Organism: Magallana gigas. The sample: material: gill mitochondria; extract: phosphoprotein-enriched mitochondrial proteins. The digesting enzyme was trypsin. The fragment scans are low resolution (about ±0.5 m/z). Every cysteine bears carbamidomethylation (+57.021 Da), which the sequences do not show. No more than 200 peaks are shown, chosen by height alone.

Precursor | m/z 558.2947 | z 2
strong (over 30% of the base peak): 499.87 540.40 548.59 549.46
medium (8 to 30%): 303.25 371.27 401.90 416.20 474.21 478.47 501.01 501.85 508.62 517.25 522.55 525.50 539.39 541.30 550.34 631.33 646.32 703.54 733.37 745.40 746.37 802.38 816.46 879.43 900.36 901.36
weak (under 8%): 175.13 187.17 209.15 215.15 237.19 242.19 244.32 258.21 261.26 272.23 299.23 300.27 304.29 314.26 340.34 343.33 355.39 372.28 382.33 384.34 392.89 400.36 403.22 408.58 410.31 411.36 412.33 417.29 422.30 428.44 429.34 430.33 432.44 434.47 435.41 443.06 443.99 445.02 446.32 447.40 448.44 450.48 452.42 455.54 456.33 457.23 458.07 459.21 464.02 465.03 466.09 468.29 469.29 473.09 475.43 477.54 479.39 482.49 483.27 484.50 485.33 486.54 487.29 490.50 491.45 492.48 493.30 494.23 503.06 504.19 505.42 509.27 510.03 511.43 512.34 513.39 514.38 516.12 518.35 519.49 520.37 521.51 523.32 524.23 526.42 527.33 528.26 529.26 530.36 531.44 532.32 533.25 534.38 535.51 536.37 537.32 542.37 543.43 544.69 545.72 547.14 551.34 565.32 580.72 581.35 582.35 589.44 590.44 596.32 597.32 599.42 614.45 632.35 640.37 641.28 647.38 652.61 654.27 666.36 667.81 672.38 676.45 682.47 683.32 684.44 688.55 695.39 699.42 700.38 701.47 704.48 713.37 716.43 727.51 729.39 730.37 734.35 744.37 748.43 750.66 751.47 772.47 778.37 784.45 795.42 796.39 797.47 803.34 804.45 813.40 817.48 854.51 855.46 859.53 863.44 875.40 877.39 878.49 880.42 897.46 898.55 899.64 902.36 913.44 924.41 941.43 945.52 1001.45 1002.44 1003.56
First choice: LGEANNTIQR
Match confidence: firm
Formula: C45H78N16O17 | Precursor mass error: +1.6 ppm | Explained intensity: 20% | Cleavages seen: 8 of 9 | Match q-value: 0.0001 | Residues the ladder does not order: L1-G2
Explained peaks:
ion	m/z
y1	175.13
y2	303.25
y3	416.20
y4	517.25
y5	631.33
y6	745.40
y7	816.46
y8	945.52
b4	371.27
b5	485.33
b7	700.38
b8	813.40
b9	941.43
precursor-H2O²⁺	549.46
b4+i	372.28
y3+i	417.29
y4+i	518.35
y5+i	632.35
y6+i	746.37
y7+i	817.48